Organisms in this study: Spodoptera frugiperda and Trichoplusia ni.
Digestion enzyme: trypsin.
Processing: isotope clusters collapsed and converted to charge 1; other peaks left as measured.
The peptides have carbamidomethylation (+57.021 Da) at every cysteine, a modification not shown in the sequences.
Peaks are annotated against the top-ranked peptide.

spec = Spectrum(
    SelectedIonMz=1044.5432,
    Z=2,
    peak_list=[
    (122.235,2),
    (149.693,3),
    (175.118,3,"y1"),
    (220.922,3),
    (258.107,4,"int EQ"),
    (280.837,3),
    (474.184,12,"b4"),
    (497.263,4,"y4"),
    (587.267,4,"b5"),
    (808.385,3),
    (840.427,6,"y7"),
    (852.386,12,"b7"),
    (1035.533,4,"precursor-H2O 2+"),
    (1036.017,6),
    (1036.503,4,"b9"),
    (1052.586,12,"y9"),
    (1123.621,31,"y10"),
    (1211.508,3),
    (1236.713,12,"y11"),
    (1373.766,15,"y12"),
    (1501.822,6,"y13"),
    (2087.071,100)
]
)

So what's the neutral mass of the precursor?
It is 2087.072 Da, since (m/z − 1.00728) × 2 gives that value.

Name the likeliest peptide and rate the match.
  SEQEIQHIALVTLEGHQR, secure, 99%

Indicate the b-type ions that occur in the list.
b4, b5, b7 and b9.

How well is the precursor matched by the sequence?
The error is -2.0 ppm, given a calculated m/z of 1044.5453.

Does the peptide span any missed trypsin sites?
No.